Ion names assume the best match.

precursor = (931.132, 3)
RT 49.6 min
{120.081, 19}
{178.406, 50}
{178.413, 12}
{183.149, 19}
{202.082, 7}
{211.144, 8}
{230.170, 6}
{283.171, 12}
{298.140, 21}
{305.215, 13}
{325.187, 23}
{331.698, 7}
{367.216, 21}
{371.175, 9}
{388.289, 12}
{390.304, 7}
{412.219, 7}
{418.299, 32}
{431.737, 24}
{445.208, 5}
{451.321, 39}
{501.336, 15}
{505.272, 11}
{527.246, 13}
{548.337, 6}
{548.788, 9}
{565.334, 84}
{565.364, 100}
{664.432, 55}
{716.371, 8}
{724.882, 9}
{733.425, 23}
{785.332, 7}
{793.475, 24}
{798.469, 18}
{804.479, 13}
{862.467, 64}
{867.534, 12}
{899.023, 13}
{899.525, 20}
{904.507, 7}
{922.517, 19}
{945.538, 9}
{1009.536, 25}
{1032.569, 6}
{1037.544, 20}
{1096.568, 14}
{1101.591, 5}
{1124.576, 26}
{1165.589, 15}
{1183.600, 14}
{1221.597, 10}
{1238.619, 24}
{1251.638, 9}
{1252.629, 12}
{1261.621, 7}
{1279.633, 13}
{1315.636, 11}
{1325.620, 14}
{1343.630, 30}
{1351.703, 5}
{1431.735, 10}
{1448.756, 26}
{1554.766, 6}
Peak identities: y1+ +K[TMTpro] (451.321), y2+ +N (565.364), y3+ +V (664.432), y4+ +E (793.475), y5+ +E (922.517), y6+ +D (1037.544), y7+ +S (1124.576), y8+ +N (1238.619), y9+ +L (1351.703), y10+ +P (1448.756), y10++ (724.882), b1+ +[TMTpro]-I (418.299), b2+ +M[Oxidation] (565.334), b4+ +PA (733.425), b5+ +E (862.467), b6+ +F (1009.536), b7+ +S (1096.568), b8+ +S (1183.600), b9+ +C[Carbamidomethyl] (1343.630), y2-NH3+ (548.337), y5-H2O+ (904.507), y8-NH3+ (1221.597), y10-NH3+ (1431.735), y10-NH3++ (716.371), b2-CH4SO+ (501.336), b5-CH4SO+ (798.469), b6-CH4SO+ (945.538), b7-CH4SO+ (1032.569), b8-H2O+ (1165.589), b9-CH4SO+ (1279.633), b9-H2O+ (1325.620), a1+ (390.304), a9+ (1315.636), int PL-CO (183.149), int NS (202.082), int PL (211.144), int PAE (298.140), int PLN (325.187), int C[Carbamidomethyl]PL (371.175), int PLNS (412.219), int PAEF (445.208), int PLNSD (527.246), Imm-F (120.081), tag ion (305.215)
Suggested sequence: [TMTpro]-IM[Oxidation]PAEFSSC[Carbamidomethyl]PLNSDEEVNK[TMTpro]
Confidence in the match: 99%
Explained intensity: 78%
Bond coverage: 17 of 18
Species: Homo sapiens
Peptide ends: one end was not made by the enzyme

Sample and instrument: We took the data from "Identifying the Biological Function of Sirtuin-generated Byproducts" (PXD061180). Sample from Homo sapiens. Experimental condition: strain: HCT116; material: cell lysate; extract: soluble fraction after 48-58 °C heat gradient; multiplexed treatments: water control, O-acetyl-ADP-ribose, ADP-ribose, nicotinamide, NAD, AMP (1 mM each). Protease: trypsin. The fragmentation method was HCD, and the measurements were made on Orbitrap Fusion Lumos.